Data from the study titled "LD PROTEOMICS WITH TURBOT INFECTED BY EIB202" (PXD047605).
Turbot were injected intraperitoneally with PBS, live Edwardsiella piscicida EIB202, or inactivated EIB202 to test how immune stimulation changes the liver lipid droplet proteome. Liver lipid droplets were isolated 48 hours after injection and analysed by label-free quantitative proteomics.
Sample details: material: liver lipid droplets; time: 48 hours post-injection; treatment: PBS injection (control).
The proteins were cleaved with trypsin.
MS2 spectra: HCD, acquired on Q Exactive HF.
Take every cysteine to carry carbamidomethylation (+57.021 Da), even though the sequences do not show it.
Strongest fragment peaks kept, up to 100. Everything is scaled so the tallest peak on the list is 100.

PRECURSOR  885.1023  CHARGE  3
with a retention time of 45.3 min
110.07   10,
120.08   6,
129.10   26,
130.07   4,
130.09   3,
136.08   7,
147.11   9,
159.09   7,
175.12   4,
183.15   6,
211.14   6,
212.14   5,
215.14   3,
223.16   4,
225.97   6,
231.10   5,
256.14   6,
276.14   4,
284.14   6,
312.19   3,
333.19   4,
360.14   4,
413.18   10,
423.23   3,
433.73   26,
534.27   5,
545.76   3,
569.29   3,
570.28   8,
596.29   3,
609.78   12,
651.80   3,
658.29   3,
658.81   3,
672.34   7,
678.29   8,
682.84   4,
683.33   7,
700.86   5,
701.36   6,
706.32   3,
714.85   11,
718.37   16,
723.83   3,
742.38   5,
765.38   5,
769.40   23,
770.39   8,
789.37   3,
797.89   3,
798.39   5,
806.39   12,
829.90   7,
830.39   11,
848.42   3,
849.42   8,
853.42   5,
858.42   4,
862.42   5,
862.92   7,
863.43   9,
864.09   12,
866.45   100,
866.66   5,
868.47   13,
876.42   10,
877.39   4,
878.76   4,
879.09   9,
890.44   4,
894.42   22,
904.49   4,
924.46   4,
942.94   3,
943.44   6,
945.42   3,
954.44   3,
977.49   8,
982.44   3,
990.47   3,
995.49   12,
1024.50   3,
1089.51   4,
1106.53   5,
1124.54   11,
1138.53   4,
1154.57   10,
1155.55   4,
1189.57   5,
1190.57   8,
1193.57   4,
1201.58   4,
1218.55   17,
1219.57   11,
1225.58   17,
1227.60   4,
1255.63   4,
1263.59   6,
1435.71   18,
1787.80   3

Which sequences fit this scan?
#1 KM(+15.99)SEWKPWEPLTEEPPPNQWK (high, 90%)

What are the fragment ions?
129.10 → y(1)-H2O
130.09 → y(1)-NH3
147.11 → y(1)
159.09 → immonium W
183.15 → internal-PL-CO
211.14 → internal-PL
212.14 → b(2)-CH4SO
231.10 → internal-TE
256.14 → internal-PW-CO
276.14 → b(2)
284.14 → internal-PW
312.19 → internal-PLT
333.19 → y(2)
360.14 → internal-TEE
413.18 → internal-PWE
433.73 → y(7)²⁺
534.27 → internal-PPPNQ
570.28 → internal-PLTEE
609.78 → b(9)²⁺
672.34 → y(5)
678.29 → b(5)
714.85 → b(11)²⁺
718.37 → y(12)²⁺
765.38 → b(12)²⁺
769.40 → y(6)
789.37 → b(6)-NH3
806.39 → b(6)
829.90 → b(13)²⁺
849.42 → y(7)-NH3
866.45 → y(7)
879.09 → parent-H2O³⁺
894.42 → b(14)²⁺
924.46 → y(15)²⁺
942.94 → b(15)²⁺
943.44 → b(15)²⁺ iso1
977.49 → y(8)-H2O
995.49 → y(8)
1089.51 → b(8)
1106.53 → y(9)-H2O
1124.54 → y(9)
1154.57 → b(9)-CH4SO
1189.57 → y(19)²⁺
1190.57 → a(9)
1218.55 → b(9)
1225.58 → y(10)
1435.71 → y(12)
1787.80 → b(14)

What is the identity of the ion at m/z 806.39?
m/z 806.39 is identified as b(6), representing the first 6 residues (KMSEWK), charge 1+.

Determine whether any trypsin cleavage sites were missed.
No cut occurred after K1, so the count is 1.

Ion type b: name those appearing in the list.
b2, b5, b6, b8, b9, b11, b12, b13, b14 and b15.